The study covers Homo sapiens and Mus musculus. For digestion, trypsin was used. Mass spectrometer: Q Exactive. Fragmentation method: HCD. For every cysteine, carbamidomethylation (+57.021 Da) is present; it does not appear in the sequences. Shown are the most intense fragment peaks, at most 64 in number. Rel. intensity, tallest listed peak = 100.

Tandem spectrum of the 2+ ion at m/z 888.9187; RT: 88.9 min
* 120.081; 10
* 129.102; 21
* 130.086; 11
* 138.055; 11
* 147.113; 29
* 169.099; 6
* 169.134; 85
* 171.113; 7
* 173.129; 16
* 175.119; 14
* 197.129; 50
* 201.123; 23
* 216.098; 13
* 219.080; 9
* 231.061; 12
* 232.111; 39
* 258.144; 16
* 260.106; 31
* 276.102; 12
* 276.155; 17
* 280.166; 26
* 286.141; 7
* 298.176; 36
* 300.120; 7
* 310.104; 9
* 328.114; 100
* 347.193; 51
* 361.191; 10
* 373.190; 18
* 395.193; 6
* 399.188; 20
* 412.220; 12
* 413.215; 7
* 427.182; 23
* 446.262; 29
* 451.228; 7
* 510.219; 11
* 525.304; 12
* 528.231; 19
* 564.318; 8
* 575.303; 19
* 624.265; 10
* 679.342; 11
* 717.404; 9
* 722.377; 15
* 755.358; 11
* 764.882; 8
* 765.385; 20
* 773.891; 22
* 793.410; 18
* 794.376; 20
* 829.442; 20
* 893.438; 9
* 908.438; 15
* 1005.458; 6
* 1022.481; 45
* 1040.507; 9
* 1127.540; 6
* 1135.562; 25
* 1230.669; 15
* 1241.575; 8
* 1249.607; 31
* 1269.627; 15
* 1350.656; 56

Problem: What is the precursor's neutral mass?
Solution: That works out to 1775.823 Da: (m/z − 1.00728) × 2.

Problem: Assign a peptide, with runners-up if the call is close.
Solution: DDPVTNLNN(deam)AFEVAEK
Confidence: 0.98
Alternatives: none

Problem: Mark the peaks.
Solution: {"328.11": "b3+", "169.13": "int(PV-CO)", "1350.66": "y12+", "347.19": "y3+", "197.13": "int(PV)", "1022.48": "y9+", "298.18": "int(PVT)", "1249.61": "y11+", "446.26": "y4+", "147.11": "y1+", "280.17": "int(PVT-H2O)", "1135.56": "y10+", "201.12": "int(VT)", "427.18": "b4+", "773.89": "y14++", "129.10": "y1-H2O+", "399.19": "a4+", "765.39": "y14-NH3++", "575.30": "y5+", "528.23": "b5+", "793.41": "y7+", "276.16": "y2+", "258.14": "y2-H2O+", "173.13": "int(VT-CO)", "722.38": "y6+", "908.44": "y8+", "216.10": "int(TN)", "525.30": "int(PVTNL)", "231.06": "b2+", "412.22": "int(PVTN)", "130.09": "y1-NH3+", "755.36": "b7+", "510.22": "b5-H2O+", "120.08": "imm. F", "624.27": "b6-H2O+", "310.10": "b3-H2O+", "764.88": "y14-H2O++", "300.12": "a3+", "171.11": "int(VA)", "1005.46": "y9-NH3+"}

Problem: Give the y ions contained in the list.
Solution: y1, y2, y3, y4, y5, y6, y7, y8, y9, y10, y11, y12 and y14.